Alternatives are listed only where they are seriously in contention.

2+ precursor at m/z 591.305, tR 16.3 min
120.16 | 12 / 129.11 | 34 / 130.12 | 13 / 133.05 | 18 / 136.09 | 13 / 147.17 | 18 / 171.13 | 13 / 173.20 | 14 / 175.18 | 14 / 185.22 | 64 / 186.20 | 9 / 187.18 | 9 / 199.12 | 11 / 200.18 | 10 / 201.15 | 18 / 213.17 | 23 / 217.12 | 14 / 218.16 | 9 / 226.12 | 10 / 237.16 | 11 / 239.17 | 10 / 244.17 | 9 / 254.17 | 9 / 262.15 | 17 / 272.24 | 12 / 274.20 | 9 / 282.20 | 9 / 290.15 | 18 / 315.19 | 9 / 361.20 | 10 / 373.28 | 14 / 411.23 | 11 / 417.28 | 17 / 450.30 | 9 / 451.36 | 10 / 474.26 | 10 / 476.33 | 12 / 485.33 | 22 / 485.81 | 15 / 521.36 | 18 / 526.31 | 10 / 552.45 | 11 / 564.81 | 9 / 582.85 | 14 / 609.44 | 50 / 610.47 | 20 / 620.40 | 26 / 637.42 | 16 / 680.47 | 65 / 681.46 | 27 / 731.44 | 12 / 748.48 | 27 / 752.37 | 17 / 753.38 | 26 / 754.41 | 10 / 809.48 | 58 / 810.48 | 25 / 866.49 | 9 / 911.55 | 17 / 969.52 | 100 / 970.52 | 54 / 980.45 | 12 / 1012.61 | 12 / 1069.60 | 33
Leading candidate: VLC(cam)EAGTYIR
Posterior probability: 99%
Mods: carbamidomethylation on C3 | Chemical formula: C51H84N14O16S | Calculated mass: 1180.5910 Da | Intensity explained: 46% | Bond coverage: 7 of 9 | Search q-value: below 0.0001 | Precursor neutral mass: 1180.595 Da | Order taken from the database: V1-L2, Y8-I9
Assignments: Imm-Y at 136.09, y1+ at 175.18, a2+ at 185.22, b2+ at 213.17, b3+ at 373.28, y3+ at 451.36, a4+ at 474.26, y4+ at 552.45, y5+ at 609.44, y5+ 13C at 610.47, y6+ at 680.47, y6+ 13C at 681.46, b7+ at 731.44, y7+ at 809.48, y7+ 13C at 810.48, a8+ at 866.49, y8+ at 969.52, y8+ 13C at 970.52

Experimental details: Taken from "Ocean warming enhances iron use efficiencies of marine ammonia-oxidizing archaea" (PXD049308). Sample species: Nitrosopumilus maritimus SCM1. Experimental condition: strain: SCM1; material: whole cells; medium: trace metal clean medium with 1 mM ammonia. Peptides were generated by digestion with trypsin. The experiment used Orbitrap Fusion as its mass spectrometer. The fragment scans are low resolution (about ±0.5 m/z).